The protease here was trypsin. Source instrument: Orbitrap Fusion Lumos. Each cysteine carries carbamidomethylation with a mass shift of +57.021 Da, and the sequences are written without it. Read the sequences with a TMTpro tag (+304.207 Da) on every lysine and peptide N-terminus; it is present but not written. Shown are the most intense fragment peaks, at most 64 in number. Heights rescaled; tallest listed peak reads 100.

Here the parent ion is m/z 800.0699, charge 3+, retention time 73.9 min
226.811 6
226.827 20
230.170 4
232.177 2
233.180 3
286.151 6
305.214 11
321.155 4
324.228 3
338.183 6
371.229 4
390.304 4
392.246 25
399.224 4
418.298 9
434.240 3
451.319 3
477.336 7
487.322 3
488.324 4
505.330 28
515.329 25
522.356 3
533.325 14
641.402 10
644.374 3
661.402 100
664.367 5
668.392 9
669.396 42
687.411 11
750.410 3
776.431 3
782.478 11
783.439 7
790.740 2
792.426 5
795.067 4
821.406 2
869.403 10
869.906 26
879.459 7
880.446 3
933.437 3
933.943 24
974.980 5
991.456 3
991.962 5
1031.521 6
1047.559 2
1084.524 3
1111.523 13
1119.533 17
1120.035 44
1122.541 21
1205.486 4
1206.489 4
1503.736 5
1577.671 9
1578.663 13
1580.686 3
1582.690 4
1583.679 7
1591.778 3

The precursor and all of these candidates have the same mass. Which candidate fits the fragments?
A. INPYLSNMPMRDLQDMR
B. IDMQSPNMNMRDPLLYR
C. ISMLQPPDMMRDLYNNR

Answer: B, IDMQSPNMNMRDPLLYR.

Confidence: 99%
Ions assigned: 305.214 (tag ion), 321.155 (y2-NH3), 324.228 (int. PLL), 338.183 (y2), 390.304 (a1), 418.298 (b1), 434.240 (y3-NH3), 505.330 (a2), 533.325 (b2), 644.374 (y5-NH3), 661.402 (y5), 664.367 (b3), 776.431 (y6), 792.426 (b4), 869.403 (b12^2), 879.459 (b5), 933.437 (y15^2)